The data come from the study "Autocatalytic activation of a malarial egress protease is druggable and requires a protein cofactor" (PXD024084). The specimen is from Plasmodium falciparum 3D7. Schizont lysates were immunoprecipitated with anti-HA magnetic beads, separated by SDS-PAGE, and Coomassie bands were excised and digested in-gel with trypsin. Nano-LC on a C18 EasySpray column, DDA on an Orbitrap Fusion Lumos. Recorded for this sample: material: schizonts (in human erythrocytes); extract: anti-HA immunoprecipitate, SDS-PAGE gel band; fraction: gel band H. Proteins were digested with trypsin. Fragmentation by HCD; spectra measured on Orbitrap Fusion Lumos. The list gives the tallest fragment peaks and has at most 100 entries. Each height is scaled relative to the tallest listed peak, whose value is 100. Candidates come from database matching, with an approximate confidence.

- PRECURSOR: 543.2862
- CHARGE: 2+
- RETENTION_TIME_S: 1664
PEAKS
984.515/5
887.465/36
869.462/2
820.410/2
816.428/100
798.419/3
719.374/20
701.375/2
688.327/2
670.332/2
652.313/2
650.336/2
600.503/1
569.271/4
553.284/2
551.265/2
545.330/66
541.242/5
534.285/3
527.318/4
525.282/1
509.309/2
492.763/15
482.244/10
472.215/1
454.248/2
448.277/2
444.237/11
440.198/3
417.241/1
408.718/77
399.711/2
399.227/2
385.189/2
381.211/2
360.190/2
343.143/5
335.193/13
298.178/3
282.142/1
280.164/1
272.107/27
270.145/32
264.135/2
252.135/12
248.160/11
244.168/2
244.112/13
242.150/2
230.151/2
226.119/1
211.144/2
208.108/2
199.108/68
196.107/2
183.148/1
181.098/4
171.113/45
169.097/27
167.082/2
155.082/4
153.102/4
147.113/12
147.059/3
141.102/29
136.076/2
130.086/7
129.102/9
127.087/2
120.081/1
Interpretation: TPAPC[+71.0371]PLSTK
P(correct): 0.90
Modifications: propionamide on C5 | Elemental formula: C47H80N12O15S | Calculated monoisotopic mass: 1084.5587 Da | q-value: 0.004 | Protein: 60S ribosomal protein L7a (PF3D7_1424400, Q8ILL2) | Neutral mass: 1084.558 Da
Explained peaks:
147.113,y1
248.160,y2
335.193,y3
448.277,y4
545.330,y5
719.374,y6
360.190,y6^2
816.428,y7
408.718,y7^2
887.465,y8
444.237,y8^2
984.515,y9
492.763,y9^2
199.108,b2
270.145,b3
541.242,b5
129.102,y1-18
130.086,y1-17
230.151,y2-18
527.318,y5-18
798.419,y7-18
399.711,y7-18^2
869.462,y8-18
181.098,b2-18
252.135,b3-18
820.410,b8-18
171.113,a2
242.150,a3
534.285,prec-18^2
141.102,int(PA-28)
169.097,int(PA)
183.148,int(PL-28)
211.144,int(PL)
244.112,int(PC[+71.0371]-28)
272.107,int(PC[+71.0371])
280.164,int(PLS-18)
298.178,int(PLS)
343.143,int(APC[+71.0371])
385.189,int(C[+71.0371]PL)
399.227,int(PLST)
440.198,int(PAPC[+71.0371])
482.244,int(PC[+71.0371]PL)
569.271,int(PC[+71.0371]PLS)
650.336,int(PAPC[+71.0371]PL)